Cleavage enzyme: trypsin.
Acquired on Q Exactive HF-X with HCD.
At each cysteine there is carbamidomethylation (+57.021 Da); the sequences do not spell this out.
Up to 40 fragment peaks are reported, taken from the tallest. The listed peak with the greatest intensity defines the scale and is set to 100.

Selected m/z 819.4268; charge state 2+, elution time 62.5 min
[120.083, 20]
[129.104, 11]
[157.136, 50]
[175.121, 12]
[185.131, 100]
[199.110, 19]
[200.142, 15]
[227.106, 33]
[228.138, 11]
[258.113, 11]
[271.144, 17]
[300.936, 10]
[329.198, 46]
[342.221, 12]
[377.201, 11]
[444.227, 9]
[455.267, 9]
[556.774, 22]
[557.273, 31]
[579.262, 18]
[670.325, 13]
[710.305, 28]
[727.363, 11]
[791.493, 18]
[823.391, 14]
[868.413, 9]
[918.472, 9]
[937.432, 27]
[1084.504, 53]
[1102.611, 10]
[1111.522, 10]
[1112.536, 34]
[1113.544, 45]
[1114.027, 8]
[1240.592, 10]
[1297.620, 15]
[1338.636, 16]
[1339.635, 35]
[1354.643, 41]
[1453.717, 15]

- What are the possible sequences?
  AIVGGGVFNLMSDMAR
ID confidence: near certain

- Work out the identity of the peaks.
  185.13 -> b2, 1084.50 -> y9, 157.14 -> a2, 1354.64 -> y13, 710.31 -> y6, 937.43 -> y8, 120.08 -> imm. F, 579.26 -> y5, 271.14 -> internal VGGG, 1453.72 -> y14, 200.14 -> internal NL-CO, 1297.62 -> y12, 823.39 -> y7, 175.12 -> y1, 377.20 -> y3, 727.36 -> y14++, 228.14 -> internal NL, 1240.59 -> y11, 455.27 -> b6

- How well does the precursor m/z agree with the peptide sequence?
  m/z calculated: 819.4105. Resulting error: +19.8 ppm.

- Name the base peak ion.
  That peak, m/z 185.131, is b2: the first 2 residues (AI), charge 1+.

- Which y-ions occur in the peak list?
  y1, y3, y5, y6, y7, y8, y9, y11, y12, y13 and y14.

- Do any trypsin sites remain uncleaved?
  Missed cleavages: none.